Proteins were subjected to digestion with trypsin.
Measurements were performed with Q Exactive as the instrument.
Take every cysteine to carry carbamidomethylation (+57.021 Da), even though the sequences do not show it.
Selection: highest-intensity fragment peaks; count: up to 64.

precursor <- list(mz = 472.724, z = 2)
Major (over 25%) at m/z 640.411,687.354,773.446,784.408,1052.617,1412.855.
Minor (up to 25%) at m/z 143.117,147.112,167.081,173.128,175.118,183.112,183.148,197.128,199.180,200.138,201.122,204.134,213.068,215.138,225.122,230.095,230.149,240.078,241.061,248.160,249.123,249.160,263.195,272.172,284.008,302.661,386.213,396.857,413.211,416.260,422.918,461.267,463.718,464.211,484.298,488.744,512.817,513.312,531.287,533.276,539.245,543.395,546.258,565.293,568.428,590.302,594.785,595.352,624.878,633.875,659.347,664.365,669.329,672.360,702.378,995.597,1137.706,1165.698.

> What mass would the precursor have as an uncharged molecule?
A neutral mass of 943.433 Da follows from (m/z − 1.00728) × 2.

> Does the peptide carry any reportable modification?
None to report.

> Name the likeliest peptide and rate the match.
CPPGFGGPR - very strong, 99%

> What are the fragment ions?
687.354 → y7
784.408 → y8
590.302 → y6
175.118 → y1
230.095 → a2
463.718 → parent-H2O++
533.276 → y5
464.211 → parent-NH3++
386.213 → y4
272.172 → y2
240.078 → b2-H2O